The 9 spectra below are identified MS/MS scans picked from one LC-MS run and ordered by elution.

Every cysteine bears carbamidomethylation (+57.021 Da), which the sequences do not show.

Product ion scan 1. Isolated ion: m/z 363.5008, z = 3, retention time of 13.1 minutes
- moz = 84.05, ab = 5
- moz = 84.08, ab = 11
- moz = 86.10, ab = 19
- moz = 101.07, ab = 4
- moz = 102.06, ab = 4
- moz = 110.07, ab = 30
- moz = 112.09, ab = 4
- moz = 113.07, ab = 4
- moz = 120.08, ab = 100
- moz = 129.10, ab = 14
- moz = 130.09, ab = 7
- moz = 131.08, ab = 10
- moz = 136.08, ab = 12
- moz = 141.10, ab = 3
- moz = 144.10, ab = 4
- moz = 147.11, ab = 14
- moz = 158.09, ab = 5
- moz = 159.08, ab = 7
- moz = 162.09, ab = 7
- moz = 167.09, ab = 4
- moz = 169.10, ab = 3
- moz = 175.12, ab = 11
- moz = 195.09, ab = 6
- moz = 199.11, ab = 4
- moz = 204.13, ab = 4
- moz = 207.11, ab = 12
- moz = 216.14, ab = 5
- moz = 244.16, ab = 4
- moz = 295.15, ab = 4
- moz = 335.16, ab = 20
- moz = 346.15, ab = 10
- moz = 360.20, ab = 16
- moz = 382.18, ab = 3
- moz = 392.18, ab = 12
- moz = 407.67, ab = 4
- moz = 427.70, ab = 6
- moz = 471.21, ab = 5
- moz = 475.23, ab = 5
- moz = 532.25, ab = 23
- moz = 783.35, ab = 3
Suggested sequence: FSAGGHGDGAGR
Assignment confidence: confident
Calculated monoisotopic mass: 1087.4795 Da
Bond coverage: 8 of 11
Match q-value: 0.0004
From protein: ATPase inhibitor mai-2, mitochondrial (mai-2, O44441)
Assigned peaks: immonium H = 110.07, immonium R-NH3 = 112.09, immonium F = 120.08, internal SA-CO = 131.08, y1-NH3 = 158.09, internal SA = 159.08, internal GH-CO = 167.09, y1 = 175.12, internal GH = 195.09, a2 = 207.11, y7^2+ = 335.16, y4 = 360.20, y9^2+ = 392.18, y10^2+ = 427.70, y11^2+ = 471.21, y5 = 475.23, y6 = 532.25, y9 = 783.35

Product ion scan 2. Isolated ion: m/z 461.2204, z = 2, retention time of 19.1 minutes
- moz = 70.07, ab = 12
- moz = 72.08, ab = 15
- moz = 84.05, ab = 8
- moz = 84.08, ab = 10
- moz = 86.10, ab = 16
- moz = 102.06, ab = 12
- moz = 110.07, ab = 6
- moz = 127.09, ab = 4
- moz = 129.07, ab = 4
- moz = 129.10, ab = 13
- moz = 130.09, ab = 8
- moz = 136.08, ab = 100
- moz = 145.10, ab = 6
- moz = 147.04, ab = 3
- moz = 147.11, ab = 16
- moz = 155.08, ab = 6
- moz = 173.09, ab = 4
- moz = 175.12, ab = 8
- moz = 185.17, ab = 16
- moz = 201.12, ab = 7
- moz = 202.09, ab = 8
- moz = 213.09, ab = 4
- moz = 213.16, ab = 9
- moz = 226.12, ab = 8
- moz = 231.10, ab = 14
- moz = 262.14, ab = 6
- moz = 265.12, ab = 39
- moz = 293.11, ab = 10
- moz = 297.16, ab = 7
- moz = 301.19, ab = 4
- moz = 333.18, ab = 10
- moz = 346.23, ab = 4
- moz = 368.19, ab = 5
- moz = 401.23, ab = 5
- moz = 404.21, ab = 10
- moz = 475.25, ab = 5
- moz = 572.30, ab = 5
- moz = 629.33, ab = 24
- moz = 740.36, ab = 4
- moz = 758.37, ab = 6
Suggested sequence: YEGPAAADK
Assignment confidence: confident
Calculated monoisotopic mass: 920.4240 Da
Bond coverage: 8 of 8
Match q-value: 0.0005
From protein: Vitelline membrane outer layer protein 1 (CELE_Y57G11A.2, G5EBG1)
Assigned peaks: immonium P = 70.07, immonium E-H2O = 84.05, immonium K-NH3 = 84.08, immonium E = 102.06, internal GP-CO = 127.09, y1-H2O = 129.10, y1-NH3 = 130.09, immonium Y = 136.08, y1 = 147.11, internal GP = 155.08, internal GPA = 226.12, y2 = 262.14, a2 = 265.12, b2 = 293.11, internal GPAA = 297.16, y3 = 333.18, y4 = 404.21, y5 = 475.25, y6 = 572.30, y7 = 629.33, y8-H2O = 740.36, y8 = 758.37

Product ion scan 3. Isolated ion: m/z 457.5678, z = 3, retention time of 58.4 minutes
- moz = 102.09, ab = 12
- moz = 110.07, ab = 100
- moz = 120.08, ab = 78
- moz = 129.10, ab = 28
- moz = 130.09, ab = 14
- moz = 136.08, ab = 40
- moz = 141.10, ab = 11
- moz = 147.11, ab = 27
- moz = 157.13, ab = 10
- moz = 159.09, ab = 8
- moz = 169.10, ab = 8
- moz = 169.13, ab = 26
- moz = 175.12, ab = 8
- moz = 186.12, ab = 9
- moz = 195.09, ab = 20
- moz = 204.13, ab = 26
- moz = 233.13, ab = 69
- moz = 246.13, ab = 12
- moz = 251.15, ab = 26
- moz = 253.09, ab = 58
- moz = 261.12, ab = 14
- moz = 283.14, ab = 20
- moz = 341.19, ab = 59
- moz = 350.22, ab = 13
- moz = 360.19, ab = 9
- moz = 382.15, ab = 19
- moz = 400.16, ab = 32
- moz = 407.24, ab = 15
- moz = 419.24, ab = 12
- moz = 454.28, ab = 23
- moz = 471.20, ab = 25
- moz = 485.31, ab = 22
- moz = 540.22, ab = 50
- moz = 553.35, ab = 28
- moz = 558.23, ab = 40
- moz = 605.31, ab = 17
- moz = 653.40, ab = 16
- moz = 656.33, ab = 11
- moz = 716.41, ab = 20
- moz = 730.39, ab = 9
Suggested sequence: HDFASPYVLHGK
Assignment confidence: confident
Calculated monoisotopic mass: 1369.6779 Da
Bond coverage: 10 of 11
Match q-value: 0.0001
From protein: MICOS complex subunit Mic10 (F54A3.5, Q9N4K0)
Assigned peaks: immonium H = 110.07, immonium F = 120.08, y1-H2O = 129.10, y1-NH3 = 130.09, immonium Y = 136.08, y1 = 147.11, y2-H2O = 186.12, internal HG = 195.09, y2 = 204.13, internal LH = 251.15, b2 = 253.09, internal PY = 261.12, y3 = 341.19, internal VLH = 350.22, internal PYV = 360.19, b3-H2O = 382.15, b3 = 400.16, y7^2+ = 407.24, y4 = 454.28, b4 = 471.20, b5-H2O = 540.22, y5 = 553.35, b5 = 558.23, y6 = 716.41

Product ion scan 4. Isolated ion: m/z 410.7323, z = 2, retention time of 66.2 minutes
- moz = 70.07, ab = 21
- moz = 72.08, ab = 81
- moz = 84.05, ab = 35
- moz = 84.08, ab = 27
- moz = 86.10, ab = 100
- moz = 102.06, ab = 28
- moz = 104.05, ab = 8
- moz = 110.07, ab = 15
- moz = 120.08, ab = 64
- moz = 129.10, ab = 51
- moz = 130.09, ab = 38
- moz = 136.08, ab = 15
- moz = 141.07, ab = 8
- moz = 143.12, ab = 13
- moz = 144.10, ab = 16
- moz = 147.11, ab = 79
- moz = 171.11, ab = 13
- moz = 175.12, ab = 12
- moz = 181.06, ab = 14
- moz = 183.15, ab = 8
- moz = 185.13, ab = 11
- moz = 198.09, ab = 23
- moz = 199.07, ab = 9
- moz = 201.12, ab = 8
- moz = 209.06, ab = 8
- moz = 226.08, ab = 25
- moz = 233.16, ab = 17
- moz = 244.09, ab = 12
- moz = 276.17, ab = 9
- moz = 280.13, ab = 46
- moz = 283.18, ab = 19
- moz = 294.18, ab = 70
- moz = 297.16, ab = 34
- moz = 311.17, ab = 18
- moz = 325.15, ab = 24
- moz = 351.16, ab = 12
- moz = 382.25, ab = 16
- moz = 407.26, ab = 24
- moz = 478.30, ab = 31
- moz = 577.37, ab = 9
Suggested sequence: ENVALFK
Assignment confidence: confident
Calculated monoisotopic mass: 819.4491 Da
Bond coverage: 5 of 6
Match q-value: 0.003
From protein: Transmembrane 9 superfamily member (CELE_ZK858.6, B3WFW5)
Assigned peaks: immonium V = 72.08, immonium E-H2O = 84.05, immonium K-NH3 = 84.08, immonium L/I = 86.10, a1 = 102.06, immonium F = 120.08, y1-H2O = 129.10, y1-NH3 = 130.09, internal VA-CO = 143.12, y1 = 147.11, internal VA = 171.11, internal AL = 185.13, b2-H2O = 226.08, b2 = 244.09, y2-H2O = 276.17, y2 = 294.18, b3-H2O = 325.15, y3 = 407.26, y4 = 478.30, y5 = 577.37

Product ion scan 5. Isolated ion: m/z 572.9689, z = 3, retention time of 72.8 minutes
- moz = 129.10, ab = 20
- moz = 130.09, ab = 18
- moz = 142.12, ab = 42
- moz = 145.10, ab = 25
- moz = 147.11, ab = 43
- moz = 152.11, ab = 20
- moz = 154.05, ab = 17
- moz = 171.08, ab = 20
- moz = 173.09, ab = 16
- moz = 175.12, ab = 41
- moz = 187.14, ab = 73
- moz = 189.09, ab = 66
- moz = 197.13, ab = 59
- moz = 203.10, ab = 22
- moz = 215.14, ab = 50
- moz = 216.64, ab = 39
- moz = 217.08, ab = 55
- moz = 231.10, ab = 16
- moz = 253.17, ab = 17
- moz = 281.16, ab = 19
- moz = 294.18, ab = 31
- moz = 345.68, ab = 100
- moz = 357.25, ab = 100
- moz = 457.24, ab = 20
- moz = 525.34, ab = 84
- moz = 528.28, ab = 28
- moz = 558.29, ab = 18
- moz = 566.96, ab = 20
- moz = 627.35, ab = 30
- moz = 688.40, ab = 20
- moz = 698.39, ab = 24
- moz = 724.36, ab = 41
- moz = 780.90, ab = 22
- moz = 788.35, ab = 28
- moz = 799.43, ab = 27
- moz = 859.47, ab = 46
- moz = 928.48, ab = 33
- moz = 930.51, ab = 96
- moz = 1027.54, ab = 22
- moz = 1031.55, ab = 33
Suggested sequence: IRDLETALDEETRR
Assignment confidence: confident
Calculated monoisotopic mass: 1715.8802 Da
Bond coverage: 6 of 13
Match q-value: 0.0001
From protein: Paramyosin (unc-15, P10567)
Assigned peaks: y1 = 175.12, y3^2+ = 216.64, b2-NH3 = 253.17, y4^2+ = 281.16, y5^2+ = 345.68, parent-H2O^3+ = 566.96, y12^2+ = 724.36, y6-NH3 = 788.35, b7 = 799.43, b9 = 1027.54
Likely interfering peptide: LTAGNYPAPLK (2+, m/z 572.82): y1 = 147.11, b2 = 215.14, y3 = 357.25, y5 = 525.34, y6 = 688.40, y8 = 859.47, y9 = 930.51, y10 = 1031.55

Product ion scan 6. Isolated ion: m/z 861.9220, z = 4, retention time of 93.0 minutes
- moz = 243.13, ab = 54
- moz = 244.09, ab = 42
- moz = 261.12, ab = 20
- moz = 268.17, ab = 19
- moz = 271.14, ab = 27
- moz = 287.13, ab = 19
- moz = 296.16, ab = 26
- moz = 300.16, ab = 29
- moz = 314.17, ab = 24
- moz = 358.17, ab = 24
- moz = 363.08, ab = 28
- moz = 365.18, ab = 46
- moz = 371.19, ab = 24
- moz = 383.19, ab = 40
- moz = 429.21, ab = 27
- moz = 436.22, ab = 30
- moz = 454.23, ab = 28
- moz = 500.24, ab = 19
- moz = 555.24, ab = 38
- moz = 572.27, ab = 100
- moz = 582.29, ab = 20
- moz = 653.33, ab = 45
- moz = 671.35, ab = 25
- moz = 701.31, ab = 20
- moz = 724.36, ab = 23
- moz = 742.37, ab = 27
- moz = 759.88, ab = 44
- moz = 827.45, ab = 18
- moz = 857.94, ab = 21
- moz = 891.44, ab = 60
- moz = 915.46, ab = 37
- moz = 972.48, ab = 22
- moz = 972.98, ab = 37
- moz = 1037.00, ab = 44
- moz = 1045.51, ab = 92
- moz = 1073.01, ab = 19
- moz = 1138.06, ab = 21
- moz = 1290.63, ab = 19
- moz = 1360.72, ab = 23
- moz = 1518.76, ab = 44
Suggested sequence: ELASAQAALDAENAPVVNAHHAQAQHVEPVDNQ
Assignment confidence: probable
Calculated monoisotopic mass: 3443.6454 Da
Bond coverage: 8 of 32
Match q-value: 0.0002
From protein: Secreted protein (CELE_F59B1.2, O61880)
Assigned peaks: b2 = 243.13, y2-NH3 = 244.09, y2 = 261.12, internal APV = 268.17, internal AQA = 271.14, internal SAQ = 287.13, b3-H2O = 296.16, internal ALD = 300.16, b3 = 314.17, internal ASAQ = 358.17, internal AALD = 371.19, b4-H2O = 383.19, b5-H2O = 454.23, y5-NH3 = 555.24, y5 = 572.27, b6-H2O = 582.29, b7-H2O = 653.33, y6 = 701.31, b8-H2O = 724.36, b8 = 742.37, b27^3+ = 915.46, y19-NH3^2+ = 1037.00, y19^2+ = 1045.51, y21^2+ = 1138.06

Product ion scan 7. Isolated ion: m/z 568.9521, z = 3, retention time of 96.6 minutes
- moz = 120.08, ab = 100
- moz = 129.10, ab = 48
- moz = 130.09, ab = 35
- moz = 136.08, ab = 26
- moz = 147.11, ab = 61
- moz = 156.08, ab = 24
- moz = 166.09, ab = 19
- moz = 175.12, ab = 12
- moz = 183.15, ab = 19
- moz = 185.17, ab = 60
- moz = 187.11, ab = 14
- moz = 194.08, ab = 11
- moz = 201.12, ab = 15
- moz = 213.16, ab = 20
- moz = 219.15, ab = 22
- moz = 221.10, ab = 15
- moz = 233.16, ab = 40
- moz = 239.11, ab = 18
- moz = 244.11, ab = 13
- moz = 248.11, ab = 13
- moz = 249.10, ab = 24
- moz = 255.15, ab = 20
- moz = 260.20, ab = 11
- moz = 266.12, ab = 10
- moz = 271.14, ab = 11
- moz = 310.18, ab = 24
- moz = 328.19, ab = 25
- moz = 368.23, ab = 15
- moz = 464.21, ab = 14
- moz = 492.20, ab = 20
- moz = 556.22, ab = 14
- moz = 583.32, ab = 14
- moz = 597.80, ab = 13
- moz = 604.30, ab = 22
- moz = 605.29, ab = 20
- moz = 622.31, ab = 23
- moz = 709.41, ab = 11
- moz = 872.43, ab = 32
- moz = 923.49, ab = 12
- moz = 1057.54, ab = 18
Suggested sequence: LFSYHSGGQTGFLYK
Assignment confidence: probable
Calculated monoisotopic mass: 1703.8308 Da
Bond coverage: 4 of 14
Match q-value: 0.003
From protein: Domain of unknown function DX domain-containing protein (CELE_T10E9.4, O01600)
Assigned peaks: immonium F = 120.08, y1-H2O = 129.10, y1-NH3 = 130.09, immonium Y = 136.08, y1 = 147.11, a2 = 233.16, y2 = 310.18, y11^2+ = 597.80, y10 = 1057.54

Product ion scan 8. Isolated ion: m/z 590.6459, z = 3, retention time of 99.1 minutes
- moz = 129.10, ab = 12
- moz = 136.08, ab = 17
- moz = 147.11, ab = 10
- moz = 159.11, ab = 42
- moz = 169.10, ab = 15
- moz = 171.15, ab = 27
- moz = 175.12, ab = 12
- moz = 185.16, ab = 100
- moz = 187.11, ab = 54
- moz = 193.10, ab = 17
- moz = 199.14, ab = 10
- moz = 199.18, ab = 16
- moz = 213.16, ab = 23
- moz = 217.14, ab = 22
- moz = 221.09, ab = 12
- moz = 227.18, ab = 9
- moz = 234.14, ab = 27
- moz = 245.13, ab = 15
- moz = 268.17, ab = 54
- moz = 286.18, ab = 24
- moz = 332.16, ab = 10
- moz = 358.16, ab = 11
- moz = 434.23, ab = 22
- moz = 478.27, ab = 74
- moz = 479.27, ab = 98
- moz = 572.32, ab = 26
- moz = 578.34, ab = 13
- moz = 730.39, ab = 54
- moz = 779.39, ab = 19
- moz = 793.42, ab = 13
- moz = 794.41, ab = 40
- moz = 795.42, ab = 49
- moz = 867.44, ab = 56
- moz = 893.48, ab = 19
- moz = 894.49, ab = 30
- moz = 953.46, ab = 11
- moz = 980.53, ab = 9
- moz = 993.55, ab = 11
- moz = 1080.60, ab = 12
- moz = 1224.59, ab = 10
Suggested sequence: LVGYLDEIHGTPSVNR
Assignment confidence: probable
Calculated monoisotopic mass: 1768.9108 Da
Bond coverage: 7 of 15
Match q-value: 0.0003
From protein: Probable glycerol-3-phosphate dehydrogenase, mitochondrial (gpdh-3, P90795)
Assigned peaks: immonium Y = 136.08, y1 = 175.12, a2 = 185.16, b2 = 213.16, internal LDE = 358.16, y8^2+ = 434.23, y5 = 572.32, y7 = 730.39, y14^2+ = 779.39, y8 = 867.44, y9 = 980.53, y11 = 1224.59

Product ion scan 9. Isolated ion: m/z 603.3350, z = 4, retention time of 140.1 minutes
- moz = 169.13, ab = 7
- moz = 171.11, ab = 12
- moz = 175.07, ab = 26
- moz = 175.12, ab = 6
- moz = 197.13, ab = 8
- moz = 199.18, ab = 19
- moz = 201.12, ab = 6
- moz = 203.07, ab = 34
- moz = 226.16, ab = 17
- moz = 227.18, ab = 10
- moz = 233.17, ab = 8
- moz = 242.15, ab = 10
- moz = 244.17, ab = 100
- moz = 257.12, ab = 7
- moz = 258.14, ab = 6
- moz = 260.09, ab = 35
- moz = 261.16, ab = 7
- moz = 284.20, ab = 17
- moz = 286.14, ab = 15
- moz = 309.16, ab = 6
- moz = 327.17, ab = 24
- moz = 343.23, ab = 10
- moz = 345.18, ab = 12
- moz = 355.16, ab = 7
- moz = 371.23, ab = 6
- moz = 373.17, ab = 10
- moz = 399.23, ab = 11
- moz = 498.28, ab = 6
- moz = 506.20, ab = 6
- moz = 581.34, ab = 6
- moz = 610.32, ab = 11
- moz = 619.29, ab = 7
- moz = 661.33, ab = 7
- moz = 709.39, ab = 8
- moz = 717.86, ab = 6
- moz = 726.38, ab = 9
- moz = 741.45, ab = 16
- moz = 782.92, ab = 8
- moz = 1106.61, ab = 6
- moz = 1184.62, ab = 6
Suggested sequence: SDGLLLQQQIAHHLDPTSIVPK
Assignment confidence: probable
Calculated monoisotopic mass: 2409.3016 Da
Bond coverage: 6 of 21
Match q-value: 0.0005
Assigned peaks: internal VP-CO = 169.13, internal GL = 171.11, a2 = 175.07, internal VP = 197.13, internal LL-CO = 199.18, internal SI = 201.12, b2 = 203.07, y2-H2O = 226.16, internal LL = 227.18, internal LQ = 242.15, y2 = 244.17, internal QQ = 257.12, b3 = 260.09, internal GLL = 284.20, internal DGL = 286.14, y3 = 343.23, a4 = 345.18, b4-H2O = 355.16, y7^2+ = 371.23, b4 = 373.17, internal DGLL = 399.23, b7-H2O = 709.39, y7 = 741.45

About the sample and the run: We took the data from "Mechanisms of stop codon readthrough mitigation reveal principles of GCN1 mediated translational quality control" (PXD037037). Species in the dataset: Caenorhabditis elegans and Homo sapiens. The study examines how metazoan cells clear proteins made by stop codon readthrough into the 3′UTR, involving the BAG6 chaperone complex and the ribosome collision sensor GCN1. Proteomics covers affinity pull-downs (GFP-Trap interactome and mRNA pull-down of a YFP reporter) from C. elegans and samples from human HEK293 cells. The digest was prepared with trypsin. Note that the data were acquired on Q Exactive HF with HCD fragmentation.